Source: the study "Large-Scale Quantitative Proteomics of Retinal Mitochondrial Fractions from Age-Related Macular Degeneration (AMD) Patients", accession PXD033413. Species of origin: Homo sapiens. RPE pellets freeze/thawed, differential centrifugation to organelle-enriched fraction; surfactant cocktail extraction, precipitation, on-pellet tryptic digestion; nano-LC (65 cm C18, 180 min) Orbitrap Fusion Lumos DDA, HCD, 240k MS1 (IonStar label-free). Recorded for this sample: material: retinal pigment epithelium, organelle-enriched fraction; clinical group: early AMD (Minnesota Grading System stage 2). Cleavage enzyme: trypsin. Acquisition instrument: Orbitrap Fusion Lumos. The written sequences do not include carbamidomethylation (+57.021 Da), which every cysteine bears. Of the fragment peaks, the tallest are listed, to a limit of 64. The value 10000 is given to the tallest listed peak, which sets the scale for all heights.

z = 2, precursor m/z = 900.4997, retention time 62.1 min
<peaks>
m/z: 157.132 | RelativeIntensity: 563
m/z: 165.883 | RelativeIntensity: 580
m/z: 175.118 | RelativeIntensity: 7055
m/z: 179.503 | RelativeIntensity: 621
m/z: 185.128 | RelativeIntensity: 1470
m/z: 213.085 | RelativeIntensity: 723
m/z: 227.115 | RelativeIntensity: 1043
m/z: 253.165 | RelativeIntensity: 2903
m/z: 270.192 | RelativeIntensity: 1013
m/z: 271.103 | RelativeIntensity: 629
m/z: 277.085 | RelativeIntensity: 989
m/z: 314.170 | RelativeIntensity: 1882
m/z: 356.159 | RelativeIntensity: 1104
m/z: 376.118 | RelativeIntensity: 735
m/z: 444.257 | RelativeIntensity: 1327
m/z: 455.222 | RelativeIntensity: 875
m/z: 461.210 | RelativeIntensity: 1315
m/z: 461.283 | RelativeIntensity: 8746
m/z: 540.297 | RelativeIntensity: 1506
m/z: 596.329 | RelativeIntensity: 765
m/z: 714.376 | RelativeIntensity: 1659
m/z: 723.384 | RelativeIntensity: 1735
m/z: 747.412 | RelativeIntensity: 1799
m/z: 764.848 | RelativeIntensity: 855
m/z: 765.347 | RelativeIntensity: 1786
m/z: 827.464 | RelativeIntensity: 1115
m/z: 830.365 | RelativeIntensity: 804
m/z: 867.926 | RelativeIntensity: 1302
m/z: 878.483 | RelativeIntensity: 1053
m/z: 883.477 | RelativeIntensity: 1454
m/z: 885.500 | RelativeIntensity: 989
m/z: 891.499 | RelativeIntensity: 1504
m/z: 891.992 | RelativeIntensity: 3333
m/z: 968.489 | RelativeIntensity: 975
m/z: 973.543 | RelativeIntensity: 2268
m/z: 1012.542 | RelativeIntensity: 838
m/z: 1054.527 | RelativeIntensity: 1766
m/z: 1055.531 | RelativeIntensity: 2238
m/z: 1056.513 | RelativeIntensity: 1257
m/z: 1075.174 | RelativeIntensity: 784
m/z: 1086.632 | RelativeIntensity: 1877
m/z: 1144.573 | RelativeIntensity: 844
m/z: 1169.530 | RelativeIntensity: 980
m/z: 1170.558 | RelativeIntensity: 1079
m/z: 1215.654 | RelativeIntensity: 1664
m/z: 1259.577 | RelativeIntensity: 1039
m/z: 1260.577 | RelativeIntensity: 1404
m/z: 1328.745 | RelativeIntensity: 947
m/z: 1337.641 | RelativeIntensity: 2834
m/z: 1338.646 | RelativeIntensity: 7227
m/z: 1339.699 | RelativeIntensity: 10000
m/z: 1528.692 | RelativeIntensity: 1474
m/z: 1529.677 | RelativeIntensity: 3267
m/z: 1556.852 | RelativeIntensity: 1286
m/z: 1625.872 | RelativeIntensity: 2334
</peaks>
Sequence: SREVLELGQVLDTGKR (prob. 0.99)
Modifications: none; Monoisotopic mass: 1798.9901 Da; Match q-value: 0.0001; Source protein: Protein canopy homolog 4 (CNPY4, Q8N129); Position in protein: 58-73; Protein's organism: Homo sapiens; Measured neutral mass: 1798.985 Da; Order not fixed by the main ion series: S1-R2, E3-V4, G8-Q9, V10-D12, T13-K15
Annotated peaks: 1339.70 (b12), 461.28 (y4), 175.12 (y1), 891.99 (precursor-NH3 2+), 1625.87 (b15), 973.54 (y9), 1086.63 (y10), 1215.65 (y11), 714.38 (b6), 891.50 (precursor-H2O 2+), 444.26 (y4-NH3), 1556.85 (y14), 827.46 (b7), 356.16 (b3-NH3), 227.12 (b2-NH3), 1328.75 (y12), 455.22 (b4-NH3), 1012.54 (b9)